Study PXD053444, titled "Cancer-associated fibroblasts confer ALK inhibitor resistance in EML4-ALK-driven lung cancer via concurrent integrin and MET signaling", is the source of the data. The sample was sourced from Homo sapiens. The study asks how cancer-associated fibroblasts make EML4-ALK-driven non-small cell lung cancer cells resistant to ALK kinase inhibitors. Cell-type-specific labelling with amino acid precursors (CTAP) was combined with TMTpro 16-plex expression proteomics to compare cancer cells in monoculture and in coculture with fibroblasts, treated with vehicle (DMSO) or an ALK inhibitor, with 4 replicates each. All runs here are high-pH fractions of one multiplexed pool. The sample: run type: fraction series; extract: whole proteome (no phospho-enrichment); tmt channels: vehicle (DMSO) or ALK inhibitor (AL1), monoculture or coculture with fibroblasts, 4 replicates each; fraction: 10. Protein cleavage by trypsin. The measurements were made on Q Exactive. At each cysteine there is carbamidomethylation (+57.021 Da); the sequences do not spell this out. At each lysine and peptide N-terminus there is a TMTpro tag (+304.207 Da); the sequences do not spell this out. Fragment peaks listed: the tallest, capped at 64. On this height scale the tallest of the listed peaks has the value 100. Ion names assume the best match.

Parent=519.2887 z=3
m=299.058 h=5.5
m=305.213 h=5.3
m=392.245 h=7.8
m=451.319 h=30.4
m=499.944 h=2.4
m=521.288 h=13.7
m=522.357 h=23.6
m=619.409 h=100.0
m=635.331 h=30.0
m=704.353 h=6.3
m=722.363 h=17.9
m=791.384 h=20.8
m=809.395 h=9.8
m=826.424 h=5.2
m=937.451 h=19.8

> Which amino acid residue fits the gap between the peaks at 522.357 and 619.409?
The step is 97.052; proline (P) has residue mass 97.053 and matches it.

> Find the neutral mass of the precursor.
In daltons, 1554.844, from (m/z − 1.00728) × 3.

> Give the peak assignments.
whole tag (305.213); b1 (392.245); y1 (451.319); b2 (521.288); y2 (522.357); y3 (619.409); b3 (635.331); b4-H2O (704.353); b4 (722.363); b5-H2O (791.384); b5 (809.395); b6 (937.451)

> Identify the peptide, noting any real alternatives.
1. SENSSQPAK (confidence 99%)

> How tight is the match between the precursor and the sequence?
Against the calculated m/z of 519.2906, the error is -3.6 ppm.

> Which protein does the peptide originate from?
28S rRNA (cytosine(4447)-C(5))-methyltransferase (NOP2, P46087), residues 616 to 624.